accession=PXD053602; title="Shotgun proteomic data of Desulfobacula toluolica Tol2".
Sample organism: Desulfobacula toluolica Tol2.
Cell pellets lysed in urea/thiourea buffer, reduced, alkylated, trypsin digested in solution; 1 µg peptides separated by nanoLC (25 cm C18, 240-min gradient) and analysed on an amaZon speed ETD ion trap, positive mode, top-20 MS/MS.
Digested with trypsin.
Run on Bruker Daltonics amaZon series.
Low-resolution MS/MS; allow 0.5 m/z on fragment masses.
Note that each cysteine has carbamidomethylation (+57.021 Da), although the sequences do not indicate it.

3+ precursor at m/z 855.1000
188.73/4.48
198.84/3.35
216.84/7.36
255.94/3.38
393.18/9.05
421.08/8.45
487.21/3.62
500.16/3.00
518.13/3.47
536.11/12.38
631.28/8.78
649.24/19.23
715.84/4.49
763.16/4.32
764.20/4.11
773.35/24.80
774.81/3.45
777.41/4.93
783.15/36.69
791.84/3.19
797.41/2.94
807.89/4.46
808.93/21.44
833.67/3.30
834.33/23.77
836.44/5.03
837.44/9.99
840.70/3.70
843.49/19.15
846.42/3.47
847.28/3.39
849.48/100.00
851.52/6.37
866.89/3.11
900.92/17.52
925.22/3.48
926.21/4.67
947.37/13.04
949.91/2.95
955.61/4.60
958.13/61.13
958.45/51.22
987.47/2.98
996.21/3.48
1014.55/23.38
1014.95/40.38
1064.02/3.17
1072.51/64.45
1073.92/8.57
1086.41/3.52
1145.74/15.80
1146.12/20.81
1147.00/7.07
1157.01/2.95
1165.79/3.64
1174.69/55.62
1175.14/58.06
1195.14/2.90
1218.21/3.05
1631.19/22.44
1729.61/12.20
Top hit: DTGFDINALADINETLEKEVMPK 99%
Elemental formula: C111H179N27O40S
Theoretical neutral mass: 2562.2523 Da
Share of listed intensity explained: 47%
Backbone bonds with an ion: 11 of 22
Precursor neutral mass: 2562.278 Da
Order not shown by the fragments: D1-T2, I12-T15, L16-K23
Identified fragments:
255.94	b3-H2O
393.18	a4
421.08	b4
487.21	y8^2
518.13	b5-H2O
536.11	b5
631.28	b6-H2O
649.24	b6
715.84	y12^2
763.16	b7
773.35	y13^2
783.15	y21^3
808.93	y14^2
834.33	b8
843.49	b16-H2O^2
900.92	y16^2
947.37	b9
955.61	y8-H2O
958.13	y17^2
1014.95	y18^2
1072.51	y19^2
1145.74	y20^2